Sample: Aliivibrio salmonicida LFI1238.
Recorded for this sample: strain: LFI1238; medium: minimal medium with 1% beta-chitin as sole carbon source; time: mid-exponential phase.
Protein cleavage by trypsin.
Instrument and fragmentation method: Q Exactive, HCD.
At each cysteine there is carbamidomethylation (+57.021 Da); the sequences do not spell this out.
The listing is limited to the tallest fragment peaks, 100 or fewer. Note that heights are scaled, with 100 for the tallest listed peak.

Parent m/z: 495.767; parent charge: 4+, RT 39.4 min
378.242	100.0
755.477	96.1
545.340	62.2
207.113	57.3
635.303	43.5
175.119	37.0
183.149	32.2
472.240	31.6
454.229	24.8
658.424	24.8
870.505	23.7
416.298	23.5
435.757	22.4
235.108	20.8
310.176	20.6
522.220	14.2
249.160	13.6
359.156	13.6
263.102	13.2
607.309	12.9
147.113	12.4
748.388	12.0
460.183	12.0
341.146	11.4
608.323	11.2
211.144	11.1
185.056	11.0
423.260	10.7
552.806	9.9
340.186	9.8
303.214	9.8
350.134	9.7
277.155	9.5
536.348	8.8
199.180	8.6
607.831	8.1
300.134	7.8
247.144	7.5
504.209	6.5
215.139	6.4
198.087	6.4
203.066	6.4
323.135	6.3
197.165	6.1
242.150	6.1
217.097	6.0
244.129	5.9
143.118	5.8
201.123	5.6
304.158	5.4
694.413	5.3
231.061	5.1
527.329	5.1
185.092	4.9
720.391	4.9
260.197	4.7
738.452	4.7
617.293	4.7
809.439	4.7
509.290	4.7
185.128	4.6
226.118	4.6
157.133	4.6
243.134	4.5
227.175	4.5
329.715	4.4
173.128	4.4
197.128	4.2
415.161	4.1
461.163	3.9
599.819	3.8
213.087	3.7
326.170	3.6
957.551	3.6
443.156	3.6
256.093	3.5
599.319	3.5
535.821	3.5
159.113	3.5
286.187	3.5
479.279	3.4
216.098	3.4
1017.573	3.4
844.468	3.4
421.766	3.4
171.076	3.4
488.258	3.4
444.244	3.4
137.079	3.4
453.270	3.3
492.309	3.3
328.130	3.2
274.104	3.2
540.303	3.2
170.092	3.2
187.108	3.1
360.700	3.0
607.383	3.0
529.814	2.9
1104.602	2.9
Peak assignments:
- 175.119: y1
- 303.214: y2
- 416.298: y3
- 545.340: y4
- 658.424: y5
- 329.715: y5 2+
- 755.477: y6
- 378.242: y6 2+
- 870.505: y7
- 435.757: y7 2+
- 1017.573: y8
- 509.290: y8 2+
- 1104.602: y9
- 552.806: y9 2+
- 231.061: b2
- 359.156: b3
- 472.240: b4
- 635.303: b5
- 748.388: b6
- 286.187: y2-NH3
- 527.329: y4-H2O
- 738.452: y6-NH3
- 607.831: y10-H2O 2+
- 608.323: y10-NH3 2+
- 341.146: b3-H2O
- 171.076: b3-H2O 2+
- 454.229: b4-H2O
- 617.293: b5-H2O
- 203.066: a2
- 444.244: a4
- 607.309: a5
- 720.391: a6
- 183.149: internal-PI-CO
- 185.092: internal-DP-CO
- 198.087: internal-QS-H2O
- 207.113: internal-SF-CO
- 211.144: internal-PI
- 213.087: internal-DP
- 215.139: internal-IE-CO
- 216.098: internal-QS
- 217.097: internal-SF-H2O
- 235.108: internal-SF
- 242.150: internal-LQ
- 243.134: internal-IE
- 244.129: internal-DK
- 249.160: internal-IY-CO
- 263.102: internal-FD
- 277.155: internal-IY
- 326.170: internal-DPI
- 340.186: internal-PIE
- 350.134: internal-SFD
- 453.270: internal-PIEL
Suggested sequence: DDKIYLQSFDPIELKR
How sure: firm
Close rivals: none in contention
PTMs: none
Formula: C90H142N22O28
Matched intensity: 76%
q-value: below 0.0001